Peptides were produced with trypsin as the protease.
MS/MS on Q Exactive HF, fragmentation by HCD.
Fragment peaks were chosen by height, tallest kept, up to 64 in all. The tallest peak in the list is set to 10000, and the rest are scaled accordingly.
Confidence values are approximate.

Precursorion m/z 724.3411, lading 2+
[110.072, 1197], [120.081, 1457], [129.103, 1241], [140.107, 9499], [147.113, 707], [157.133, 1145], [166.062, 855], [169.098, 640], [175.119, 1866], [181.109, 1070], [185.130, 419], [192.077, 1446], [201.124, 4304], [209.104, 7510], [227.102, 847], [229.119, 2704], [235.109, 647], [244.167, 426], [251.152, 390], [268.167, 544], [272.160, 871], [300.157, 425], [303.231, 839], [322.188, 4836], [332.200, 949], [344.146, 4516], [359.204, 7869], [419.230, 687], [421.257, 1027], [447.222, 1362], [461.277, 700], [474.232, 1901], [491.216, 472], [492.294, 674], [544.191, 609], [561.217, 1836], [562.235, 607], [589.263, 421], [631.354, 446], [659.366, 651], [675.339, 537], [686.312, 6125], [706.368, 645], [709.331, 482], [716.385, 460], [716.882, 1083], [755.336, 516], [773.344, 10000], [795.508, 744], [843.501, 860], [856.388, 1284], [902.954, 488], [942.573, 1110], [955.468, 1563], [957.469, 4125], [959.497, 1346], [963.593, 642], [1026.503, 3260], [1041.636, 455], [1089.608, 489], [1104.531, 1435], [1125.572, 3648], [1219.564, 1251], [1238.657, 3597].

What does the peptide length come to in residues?
The peptide has 12 residues.

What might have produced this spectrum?
1. DLDFK(+56.03)SPDDPSR 90%

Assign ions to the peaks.
175.119 (y1), 359.204 (y3), 474.232 (y4), 589.263 (y5), 686.312 (y6), 773.344 (y7), 957.469 (y8), 1104.531 (y9), 1219.564 (y10), 229.119 (b2), 344.146 (b3), 491.216 (b4), 675.339 (b5), 755.336 (y7-H2O), 201.124 (a2), 244.167 (internal K(+56.03)S-CO), 272.160 (internal K(+56.03)S), 332.200 (internal FK(+56.03)), 419.230 (internal FK(+56.03)S), 447.222 (internal DFK(+56.03)), 120.081 (imm. F)